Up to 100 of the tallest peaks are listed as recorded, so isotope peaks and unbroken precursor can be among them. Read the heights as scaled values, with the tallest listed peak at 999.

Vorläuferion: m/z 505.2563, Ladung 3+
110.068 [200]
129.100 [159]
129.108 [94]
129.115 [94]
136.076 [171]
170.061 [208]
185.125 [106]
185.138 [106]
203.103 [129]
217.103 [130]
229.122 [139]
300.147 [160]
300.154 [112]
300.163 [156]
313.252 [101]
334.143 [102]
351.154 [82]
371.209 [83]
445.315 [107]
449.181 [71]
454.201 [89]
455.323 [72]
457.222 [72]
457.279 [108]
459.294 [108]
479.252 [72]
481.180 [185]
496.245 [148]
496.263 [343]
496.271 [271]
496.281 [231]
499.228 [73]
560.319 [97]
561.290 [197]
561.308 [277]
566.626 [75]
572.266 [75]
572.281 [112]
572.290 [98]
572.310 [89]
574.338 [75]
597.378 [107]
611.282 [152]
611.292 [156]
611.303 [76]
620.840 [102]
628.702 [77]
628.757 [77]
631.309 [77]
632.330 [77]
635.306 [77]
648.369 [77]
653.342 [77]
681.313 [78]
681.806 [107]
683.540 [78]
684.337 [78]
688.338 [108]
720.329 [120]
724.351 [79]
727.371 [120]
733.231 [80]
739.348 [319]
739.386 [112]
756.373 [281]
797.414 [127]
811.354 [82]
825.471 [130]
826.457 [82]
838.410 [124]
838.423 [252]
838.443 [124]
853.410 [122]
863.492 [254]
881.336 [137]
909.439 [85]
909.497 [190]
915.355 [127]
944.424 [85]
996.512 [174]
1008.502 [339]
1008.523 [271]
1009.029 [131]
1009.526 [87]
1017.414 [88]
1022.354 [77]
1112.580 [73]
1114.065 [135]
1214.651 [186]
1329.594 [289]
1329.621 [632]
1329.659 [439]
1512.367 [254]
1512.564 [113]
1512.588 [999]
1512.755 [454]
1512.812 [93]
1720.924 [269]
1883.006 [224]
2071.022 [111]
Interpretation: ALDAFSAVQDPHSR
Certainty: 0.99
Modified residues: none
Elemental formula: C65H100N20O22
Calculated monoisotopic mass: 1512.7321 Da
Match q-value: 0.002
Measured neutral mass: 1512.747 Da
Marked peaks:
129.115 → imm R
185.125 → b2
300.154 → b3
496.263 → y4
572.281 → y10^2+
611.292 → y5
739.348 → y6
838.423 → y7
909.439 → y8
996.512 → y9
1329.621 → y12

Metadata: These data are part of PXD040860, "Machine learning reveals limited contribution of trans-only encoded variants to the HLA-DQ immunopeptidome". The sample is from Homo sapiens. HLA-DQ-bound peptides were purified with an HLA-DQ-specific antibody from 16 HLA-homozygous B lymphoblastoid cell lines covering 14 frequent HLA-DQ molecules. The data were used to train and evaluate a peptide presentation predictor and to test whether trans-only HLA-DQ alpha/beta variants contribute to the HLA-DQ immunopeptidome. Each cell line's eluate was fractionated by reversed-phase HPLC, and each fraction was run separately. Experimental condition: run type: fraction series; strain: IHW09063; material: HLA-homozygous B lymphoblastoid cells; medium: RPMI with 15% fetal bovine serum and sodium pyruvate; extract: HLA-DQ-bound peptides (SPVL3 antibody affinity eluate); fraction: RP-HPLC fraction 19. The peptides were analyzed without enzymatic digestion. Acquired on TripleTOF 5600.